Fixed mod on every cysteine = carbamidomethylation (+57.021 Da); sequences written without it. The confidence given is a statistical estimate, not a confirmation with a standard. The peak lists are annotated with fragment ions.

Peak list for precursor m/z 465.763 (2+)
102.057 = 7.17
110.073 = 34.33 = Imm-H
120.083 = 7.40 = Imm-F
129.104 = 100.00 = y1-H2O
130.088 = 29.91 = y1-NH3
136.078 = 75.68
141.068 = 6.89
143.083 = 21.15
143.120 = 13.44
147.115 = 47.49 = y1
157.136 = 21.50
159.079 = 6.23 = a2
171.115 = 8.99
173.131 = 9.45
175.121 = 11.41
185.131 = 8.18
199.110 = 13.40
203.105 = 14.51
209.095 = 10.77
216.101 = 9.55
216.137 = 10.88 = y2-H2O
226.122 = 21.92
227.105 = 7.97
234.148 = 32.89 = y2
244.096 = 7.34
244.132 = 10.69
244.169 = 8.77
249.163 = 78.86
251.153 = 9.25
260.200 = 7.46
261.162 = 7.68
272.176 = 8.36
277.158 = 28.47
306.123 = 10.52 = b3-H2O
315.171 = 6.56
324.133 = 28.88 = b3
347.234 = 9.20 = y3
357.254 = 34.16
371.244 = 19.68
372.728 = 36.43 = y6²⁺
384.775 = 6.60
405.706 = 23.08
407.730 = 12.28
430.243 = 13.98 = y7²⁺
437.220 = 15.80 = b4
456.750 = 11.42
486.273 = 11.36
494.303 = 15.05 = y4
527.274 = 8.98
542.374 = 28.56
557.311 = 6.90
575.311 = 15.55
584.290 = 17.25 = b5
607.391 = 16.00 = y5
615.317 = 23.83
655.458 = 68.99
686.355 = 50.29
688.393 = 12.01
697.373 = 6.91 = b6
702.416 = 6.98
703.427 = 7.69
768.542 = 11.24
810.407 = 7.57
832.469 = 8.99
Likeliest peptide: ADHLFLSK (prob. 0.98)
Modifications: none; Monoisotopic mass: 929.4971 Da; Bonds covered: 7 of 7; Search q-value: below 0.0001; Observed mass: 929.511 Da; Order not fixed by the main ion series: none
Looks chimeric with: YLIGKPLK (2+), giving 260.200 is y2, 277.158 is b2, 357.254 is y3, 542.374 is y5, 655.458 is y6, 768.542 is y7

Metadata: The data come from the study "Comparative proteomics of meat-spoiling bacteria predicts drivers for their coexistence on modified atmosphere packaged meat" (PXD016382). Experimental condition: material: bacterial cells; medium: meat simulation medium; time: exponential growth phase. The digest was prepared with trypsin. The measurements used Q Exactive HF-X as the mass spectrometer and HCD for fragmentation.